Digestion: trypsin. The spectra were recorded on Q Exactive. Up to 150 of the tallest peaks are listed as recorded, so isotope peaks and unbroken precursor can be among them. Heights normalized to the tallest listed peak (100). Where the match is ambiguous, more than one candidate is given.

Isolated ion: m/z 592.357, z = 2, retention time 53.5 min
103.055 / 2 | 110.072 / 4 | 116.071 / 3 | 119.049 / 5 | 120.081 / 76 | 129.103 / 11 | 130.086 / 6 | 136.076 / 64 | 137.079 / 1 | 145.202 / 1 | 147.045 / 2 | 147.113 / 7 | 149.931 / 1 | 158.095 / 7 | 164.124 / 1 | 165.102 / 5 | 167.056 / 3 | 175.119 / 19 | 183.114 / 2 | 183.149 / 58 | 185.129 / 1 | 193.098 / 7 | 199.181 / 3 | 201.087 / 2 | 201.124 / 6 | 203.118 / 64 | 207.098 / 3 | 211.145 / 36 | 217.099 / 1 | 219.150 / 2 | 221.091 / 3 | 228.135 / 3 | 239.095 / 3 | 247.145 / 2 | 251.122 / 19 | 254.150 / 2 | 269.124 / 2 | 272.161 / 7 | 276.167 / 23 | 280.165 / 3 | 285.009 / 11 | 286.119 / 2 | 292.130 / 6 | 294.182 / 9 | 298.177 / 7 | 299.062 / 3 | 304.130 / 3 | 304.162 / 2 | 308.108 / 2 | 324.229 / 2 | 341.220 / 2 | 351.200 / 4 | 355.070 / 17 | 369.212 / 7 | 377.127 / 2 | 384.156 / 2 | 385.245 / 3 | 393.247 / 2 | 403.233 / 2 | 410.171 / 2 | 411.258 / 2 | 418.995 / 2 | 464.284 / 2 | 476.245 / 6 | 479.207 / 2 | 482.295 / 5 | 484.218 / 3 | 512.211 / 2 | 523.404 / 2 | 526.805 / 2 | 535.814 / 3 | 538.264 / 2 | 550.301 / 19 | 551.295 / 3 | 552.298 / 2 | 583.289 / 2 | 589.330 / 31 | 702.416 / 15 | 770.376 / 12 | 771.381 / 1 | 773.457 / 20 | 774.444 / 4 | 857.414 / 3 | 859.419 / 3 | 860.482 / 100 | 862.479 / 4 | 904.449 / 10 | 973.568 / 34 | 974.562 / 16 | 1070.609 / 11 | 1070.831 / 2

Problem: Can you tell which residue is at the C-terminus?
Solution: R (arginine).

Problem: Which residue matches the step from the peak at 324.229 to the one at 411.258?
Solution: For a gap of 87.029, the match is serine (S), with residue mass 87.032.

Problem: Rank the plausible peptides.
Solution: IPLSAIIAETR (0.99)

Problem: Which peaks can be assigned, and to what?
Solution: 860.482 [y8], 183.149 [a2], 211.145 [b2], 973.568 [y9], 589.330 [y5], 276.167 [y2], 773.457 [y7], 175.119 [y1], 702.416 [y6], 272.161 [int LSA], 158.095 [y1-17], 369.212 [int PLSA], 298.177 [int PLS], 201.124 [int LS], 476.245 [y4], 482.295 [b5], 280.165 [int PLS-18], 385.245 [int LSAI], 535.814 [y10^2], 254.150 [int LSA-18], 393.247 [b4-18], 464.284 [b5-18], 201.087 [int AE], 526.805 [y10-18^2], 411.258 [b4], 183.114 [int LS-18], 324.229 [b3], 185.129 [int AI]